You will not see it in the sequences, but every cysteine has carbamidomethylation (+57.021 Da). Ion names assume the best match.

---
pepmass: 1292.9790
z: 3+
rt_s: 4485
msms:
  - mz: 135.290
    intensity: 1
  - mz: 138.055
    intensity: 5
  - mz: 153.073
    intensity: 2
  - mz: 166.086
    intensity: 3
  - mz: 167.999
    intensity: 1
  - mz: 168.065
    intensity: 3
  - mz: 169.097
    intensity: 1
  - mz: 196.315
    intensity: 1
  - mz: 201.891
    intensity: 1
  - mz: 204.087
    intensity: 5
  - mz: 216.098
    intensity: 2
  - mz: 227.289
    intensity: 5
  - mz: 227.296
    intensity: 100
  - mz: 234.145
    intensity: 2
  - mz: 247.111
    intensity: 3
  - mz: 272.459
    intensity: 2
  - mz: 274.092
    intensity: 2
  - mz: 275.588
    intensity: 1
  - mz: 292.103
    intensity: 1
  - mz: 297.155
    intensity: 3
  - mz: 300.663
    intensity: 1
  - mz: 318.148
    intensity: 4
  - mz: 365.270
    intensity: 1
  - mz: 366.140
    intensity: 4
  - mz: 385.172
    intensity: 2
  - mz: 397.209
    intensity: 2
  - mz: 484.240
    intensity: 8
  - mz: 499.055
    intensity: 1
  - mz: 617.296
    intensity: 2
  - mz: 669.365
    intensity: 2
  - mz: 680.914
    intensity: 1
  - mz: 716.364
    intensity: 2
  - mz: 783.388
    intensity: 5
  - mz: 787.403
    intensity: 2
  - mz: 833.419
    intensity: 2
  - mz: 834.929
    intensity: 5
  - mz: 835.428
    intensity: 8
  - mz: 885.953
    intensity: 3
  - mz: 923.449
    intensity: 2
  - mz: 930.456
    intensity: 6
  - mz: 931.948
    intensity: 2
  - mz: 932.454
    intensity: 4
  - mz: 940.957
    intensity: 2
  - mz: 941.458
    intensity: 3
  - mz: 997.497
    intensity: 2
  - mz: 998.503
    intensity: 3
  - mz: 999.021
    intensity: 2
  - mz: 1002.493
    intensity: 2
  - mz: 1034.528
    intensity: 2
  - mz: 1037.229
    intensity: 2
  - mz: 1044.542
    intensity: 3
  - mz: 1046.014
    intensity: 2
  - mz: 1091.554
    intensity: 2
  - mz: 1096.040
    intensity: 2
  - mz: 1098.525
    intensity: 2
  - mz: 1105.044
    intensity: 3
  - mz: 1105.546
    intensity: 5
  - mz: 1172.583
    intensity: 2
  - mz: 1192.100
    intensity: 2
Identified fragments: y2 (234.145); b2 (247.111); PAQ internal (297.155); b3 (318.148); PASE internal (385.172); y3 (397.209); y4 (484.240); b7 (716.364); y7 (783.388); b8 (787.403); y15++ (834.929); y15++ iso1 (835.428); y8 (930.456); b19-H2O++ (931.948); b19-H2O++ iso1 (932.454); b19++ (940.957); b19++ iso1 (941.458); b20++ (997.497); y18++ (999.021); b11-CH4SO (1034.528); b21-NH3++ (1046.014); b22-H2O++ (1096.040); b11 (1098.525); b22++ (1105.044); b22++ iso1 (1105.546); y10 (1172.583)
Ranked matches:
1) VM(ox)AVDALASSHPLSTPASEINTPAQISELFDAISYSK, 90%
PTMs: oxidation on M2
Formula: C170H270N42O59S
Calculated monoisotopic mass: 3875.9139 Da
Mass error: +0.3 ppm
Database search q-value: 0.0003
Organism: Homo sapiens
Measured neutral mass: 3875.915 Da

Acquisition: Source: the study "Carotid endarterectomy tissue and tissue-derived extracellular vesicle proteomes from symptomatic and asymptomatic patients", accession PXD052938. Derived from Homo sapiens. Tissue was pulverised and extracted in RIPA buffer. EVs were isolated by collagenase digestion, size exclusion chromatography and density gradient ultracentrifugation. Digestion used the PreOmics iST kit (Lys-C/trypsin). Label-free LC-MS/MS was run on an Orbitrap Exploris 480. enzyme=trypsin. The peptide ions were fragmented by HCD; the mass spectrometer was Orbitrap Exploris 480.